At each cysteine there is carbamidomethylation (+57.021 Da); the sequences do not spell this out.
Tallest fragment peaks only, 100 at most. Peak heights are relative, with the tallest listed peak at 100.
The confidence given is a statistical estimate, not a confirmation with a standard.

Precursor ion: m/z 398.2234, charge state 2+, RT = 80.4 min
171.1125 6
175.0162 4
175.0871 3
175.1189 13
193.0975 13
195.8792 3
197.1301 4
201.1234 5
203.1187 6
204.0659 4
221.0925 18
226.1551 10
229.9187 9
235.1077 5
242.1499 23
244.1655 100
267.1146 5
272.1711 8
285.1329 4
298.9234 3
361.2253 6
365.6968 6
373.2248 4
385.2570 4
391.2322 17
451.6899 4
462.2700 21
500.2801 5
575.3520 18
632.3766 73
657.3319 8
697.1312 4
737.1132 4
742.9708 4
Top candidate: YGLAFPK, 99%
Modifications: none; Theoretical neutral mass: 794.4327 Da; Precursor mass error: -0.5 ppm; Matched intensity: 71%; Organism: Aquifex aeolicus; Residues whose order the peaks leave open: P6-K7
Assigned peaks: 244.1655 y2, 632.3766 y6, 242.1499 internal GLA, 462.2700 y4, 221.0925 b2, 575.3520 y5, 391.2322 y3, 193.0975 a2, 226.1551 y2-H2O, 171.1125 internal GL, 373.2248 y3-H2O

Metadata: The sample comes from Aquifex aeolicus. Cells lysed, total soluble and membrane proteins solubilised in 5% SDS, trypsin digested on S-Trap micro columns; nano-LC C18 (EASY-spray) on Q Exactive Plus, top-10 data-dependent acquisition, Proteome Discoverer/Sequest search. Sample details: strain: VF5; material: cells; medium: SME mineral medium with thiosulfate under H2/CO2; time: late exponential phase; extract: total protein extract (5% SDS), S-Trap digestion. enzyme=trypsin. Peptide fragmentation: HCD.